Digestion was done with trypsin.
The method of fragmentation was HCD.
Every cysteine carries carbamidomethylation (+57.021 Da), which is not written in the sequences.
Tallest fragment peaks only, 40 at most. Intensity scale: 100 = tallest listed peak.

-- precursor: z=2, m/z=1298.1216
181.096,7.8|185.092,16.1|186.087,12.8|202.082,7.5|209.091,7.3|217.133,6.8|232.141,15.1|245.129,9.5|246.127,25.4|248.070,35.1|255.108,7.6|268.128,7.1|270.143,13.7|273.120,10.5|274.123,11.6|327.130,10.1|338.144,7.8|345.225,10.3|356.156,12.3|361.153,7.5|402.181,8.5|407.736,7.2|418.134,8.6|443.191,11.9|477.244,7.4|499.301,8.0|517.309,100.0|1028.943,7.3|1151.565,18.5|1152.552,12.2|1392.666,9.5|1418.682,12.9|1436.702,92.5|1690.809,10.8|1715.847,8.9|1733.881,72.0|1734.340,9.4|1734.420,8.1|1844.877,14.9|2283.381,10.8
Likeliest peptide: ANSTSCIQPSIPSTPFSSTDATLGR (90%)
Modified residues: only the fixed ones; Elemental formula: C108H175N31O41S; Precursor mass error: +0.2 ppm; Intensity explained: 76%; Precursor neutral mass: 2594.229 Da
Labelled peaks: y5 at 517.309, y14 at 1436.702, y17 at 1733.881, int. SC at 248.070, int. CI-CO at 246.127, y11 at 1151.565, int. PS at 185.092, y2 at 232.141, y14-H2O at 1418.682, b2 at 186.087, b4-H2O at 356.156, b5-H2O at 443.191, int. CI at 274.123, b3 at 273.120, y3 at 345.225, a3 at 245.129, y17-H2O at 1715.847, int. CIQ at 402.181, y5-H2O at 499.301, b3-H2O at 255.108, int. SCI at 361.153, int. NS at 202.082